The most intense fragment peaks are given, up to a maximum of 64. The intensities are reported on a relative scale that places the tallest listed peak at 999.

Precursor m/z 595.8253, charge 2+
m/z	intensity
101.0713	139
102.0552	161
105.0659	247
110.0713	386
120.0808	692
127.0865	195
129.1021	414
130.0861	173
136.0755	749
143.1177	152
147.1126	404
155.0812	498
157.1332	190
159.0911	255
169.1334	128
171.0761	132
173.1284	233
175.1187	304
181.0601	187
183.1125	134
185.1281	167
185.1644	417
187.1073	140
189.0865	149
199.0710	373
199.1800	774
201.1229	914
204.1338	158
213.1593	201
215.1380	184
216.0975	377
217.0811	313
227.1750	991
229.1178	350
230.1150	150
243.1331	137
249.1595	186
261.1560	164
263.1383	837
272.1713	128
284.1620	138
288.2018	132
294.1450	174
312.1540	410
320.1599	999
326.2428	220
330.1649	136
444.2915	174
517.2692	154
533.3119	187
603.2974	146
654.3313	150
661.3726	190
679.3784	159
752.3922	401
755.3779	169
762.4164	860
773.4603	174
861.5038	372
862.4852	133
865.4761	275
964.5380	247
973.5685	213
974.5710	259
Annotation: 101.0713 immonium Q, 102.0552 a1+, 129.1021 y1-H2O+, 130.0861 y1-NH3+, 147.1126 y1+, 189.0865 a2+, 199.0710 b2-H2O+, 217.0811 b2+, 312.1540 b3-H2O+, 330.1649 b3+, 533.3119 y5+, 661.3726 y6+, 762.4164 y7+, 974.5710 y9+
Best hit: ESIVTQMAALK [99%]
Modified residues: none
Mass error: -1.4 ppm
Matched intensity: 22%
Bonds covered: 6 of 10
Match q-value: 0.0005
Observed mass: 1189.636 Da

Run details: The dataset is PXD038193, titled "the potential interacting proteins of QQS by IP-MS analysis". Sample origin: Arabidopsis thaliana. Sample details: material: anthers; time: flower stage 12-15; genotype: wild type; extract: anti-FLAG immunoprecipitation. Proteins were cut into peptides with trypsin. Peptides were fragmented with HCD and the spectra were recorded on LTQ.